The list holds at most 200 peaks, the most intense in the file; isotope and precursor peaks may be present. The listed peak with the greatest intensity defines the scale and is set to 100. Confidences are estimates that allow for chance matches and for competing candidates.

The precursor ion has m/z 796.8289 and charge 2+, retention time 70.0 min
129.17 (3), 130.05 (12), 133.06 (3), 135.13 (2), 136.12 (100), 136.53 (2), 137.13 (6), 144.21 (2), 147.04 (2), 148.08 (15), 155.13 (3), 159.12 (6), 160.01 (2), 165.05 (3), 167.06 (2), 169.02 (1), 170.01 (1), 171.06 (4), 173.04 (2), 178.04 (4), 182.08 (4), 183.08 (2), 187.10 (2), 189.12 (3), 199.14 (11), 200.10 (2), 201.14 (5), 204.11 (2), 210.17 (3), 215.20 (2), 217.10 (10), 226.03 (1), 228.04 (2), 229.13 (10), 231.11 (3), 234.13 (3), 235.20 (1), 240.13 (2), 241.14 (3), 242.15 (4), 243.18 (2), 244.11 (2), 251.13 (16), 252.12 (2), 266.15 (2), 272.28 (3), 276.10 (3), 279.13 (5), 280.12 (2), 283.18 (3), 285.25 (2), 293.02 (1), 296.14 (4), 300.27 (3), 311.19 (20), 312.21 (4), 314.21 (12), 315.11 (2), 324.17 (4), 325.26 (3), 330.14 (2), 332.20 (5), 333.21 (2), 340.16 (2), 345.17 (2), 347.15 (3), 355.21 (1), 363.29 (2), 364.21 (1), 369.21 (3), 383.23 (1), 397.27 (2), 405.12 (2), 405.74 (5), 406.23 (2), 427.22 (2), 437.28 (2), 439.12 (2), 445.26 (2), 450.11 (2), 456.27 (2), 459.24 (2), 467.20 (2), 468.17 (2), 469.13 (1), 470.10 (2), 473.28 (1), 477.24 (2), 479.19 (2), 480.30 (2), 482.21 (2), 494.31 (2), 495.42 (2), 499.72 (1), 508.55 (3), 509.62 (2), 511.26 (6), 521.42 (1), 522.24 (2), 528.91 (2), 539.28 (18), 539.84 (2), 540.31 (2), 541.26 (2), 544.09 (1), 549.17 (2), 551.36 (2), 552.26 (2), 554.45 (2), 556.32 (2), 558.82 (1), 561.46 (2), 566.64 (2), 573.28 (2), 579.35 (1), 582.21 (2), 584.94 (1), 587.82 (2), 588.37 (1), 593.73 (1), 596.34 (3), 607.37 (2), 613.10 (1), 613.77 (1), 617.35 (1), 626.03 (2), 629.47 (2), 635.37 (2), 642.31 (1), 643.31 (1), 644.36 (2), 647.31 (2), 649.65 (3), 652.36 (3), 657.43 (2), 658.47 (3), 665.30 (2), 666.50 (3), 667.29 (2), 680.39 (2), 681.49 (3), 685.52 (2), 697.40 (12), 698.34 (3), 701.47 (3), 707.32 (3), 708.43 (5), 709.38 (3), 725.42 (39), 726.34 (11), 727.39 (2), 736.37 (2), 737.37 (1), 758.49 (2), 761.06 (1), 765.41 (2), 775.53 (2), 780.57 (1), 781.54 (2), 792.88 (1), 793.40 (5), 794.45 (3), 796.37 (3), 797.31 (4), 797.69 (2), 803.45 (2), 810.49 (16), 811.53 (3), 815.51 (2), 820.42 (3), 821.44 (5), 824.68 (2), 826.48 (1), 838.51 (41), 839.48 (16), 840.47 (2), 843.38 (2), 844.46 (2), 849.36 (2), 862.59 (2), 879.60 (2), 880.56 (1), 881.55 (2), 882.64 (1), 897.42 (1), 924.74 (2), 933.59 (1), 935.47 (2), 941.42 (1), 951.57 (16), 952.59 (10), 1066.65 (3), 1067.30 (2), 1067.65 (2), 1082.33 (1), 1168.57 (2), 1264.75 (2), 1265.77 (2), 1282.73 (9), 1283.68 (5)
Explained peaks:
ion	m/z
y1 +E	148.08
y2 +Y	311.19
b5	539.28
b6 +W	725.42
b7 +I	838.51
b8 +I	951.57
b9 +D	1066.65
b11 +TD	1282.73
b2-NH3	155.13
b5-NH3	522.24
b6-H2O	707.32
b6-NH3	708.43
b7-H2O	820.42
b7-NH3	821.44
a5	511.26
a6	697.40
a7	810.49
immonium Y	136.12
immonium W	159.12
b6 iso1	726.34
b7 iso1	839.48
b8 iso1	952.59
b11 iso1	1283.68
What it could be:
* GNDDHWIIDTDYE (confidence 99%)
Elemental formula: C69H93N17O27
Calculated monoisotopic mass: 1591.6427 Da
Share of listed intensity explained: 45%
Bonds covered: 7 of 12
Peptide ends: one end was not made by the enzyme

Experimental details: The digest was prepared with trypsin. The fragments were produced by HCD. Fragment tolerance: 0.5 m/z.